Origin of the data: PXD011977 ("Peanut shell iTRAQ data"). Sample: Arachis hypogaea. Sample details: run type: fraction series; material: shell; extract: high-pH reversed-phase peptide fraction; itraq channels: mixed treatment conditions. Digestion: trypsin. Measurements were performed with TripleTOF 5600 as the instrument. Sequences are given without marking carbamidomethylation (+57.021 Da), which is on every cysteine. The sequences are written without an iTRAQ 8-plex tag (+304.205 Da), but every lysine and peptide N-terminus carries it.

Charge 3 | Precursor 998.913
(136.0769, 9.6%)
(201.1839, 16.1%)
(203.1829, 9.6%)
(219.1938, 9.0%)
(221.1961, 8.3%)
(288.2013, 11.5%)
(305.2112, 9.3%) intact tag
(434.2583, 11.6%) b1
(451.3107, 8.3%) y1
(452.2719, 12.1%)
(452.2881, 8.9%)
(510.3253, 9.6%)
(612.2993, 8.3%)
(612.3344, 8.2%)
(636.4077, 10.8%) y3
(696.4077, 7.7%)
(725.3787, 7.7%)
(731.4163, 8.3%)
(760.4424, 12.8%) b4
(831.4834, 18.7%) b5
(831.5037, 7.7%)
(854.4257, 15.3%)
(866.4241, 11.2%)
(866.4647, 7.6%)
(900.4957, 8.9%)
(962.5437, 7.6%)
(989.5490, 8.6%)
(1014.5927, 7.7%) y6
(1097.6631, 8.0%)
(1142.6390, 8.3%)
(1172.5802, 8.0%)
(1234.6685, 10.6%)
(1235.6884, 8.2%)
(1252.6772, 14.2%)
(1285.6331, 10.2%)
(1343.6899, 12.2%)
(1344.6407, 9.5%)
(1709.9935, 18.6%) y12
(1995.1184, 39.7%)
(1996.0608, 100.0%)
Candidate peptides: {"ELVNAPEDLPPQLLFIHQGQK": "strong"}
Elemental formula: C123[13C]14H220N34[15N]2O38
Explained intensity: 19%
Cleavages seen: 7 of 20
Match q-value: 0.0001
Neutral mass: 2993.717 Da
Stretches of unproven order: L2-N4, P6-L9, P10-F15, I16-Q18, G19-Q20